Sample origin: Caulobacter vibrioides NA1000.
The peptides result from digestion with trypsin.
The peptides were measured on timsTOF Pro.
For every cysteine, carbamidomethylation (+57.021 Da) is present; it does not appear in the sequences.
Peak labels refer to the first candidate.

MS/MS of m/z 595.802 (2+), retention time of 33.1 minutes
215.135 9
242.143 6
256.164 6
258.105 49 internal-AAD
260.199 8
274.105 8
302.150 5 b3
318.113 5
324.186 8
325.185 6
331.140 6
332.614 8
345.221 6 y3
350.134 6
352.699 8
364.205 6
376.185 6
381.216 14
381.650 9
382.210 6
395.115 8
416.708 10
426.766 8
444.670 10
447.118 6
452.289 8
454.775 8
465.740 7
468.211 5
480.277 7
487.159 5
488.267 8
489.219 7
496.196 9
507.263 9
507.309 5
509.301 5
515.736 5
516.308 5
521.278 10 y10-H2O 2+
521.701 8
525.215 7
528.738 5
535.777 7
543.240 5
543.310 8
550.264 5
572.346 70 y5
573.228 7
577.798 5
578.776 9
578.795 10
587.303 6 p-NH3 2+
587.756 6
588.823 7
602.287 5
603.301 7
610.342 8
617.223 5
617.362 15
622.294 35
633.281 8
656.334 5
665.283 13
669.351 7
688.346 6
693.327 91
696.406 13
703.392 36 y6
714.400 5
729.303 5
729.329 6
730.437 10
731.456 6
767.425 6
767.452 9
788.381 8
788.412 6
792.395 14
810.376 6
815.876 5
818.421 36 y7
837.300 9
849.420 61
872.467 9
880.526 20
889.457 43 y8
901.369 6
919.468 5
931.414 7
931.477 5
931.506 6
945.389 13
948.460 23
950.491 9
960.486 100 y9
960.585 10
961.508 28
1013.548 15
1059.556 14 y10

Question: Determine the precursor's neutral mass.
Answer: Taking the proton mass 1.00728 off the m/z and then multiplying by 2 gives 1189.589 Da.

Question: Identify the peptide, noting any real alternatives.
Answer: MVAADMINVAR
Certainty: almost certain, 99%

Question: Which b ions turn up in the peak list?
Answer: b3.

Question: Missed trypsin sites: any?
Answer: No.

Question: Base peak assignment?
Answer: You are looking at y9 at m/z 960.486, which corresponds to the last 9 residues (AADMINVAR), charge 1+.

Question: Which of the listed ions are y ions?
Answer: y3, y5, y6, y7, y8, y9 and y10.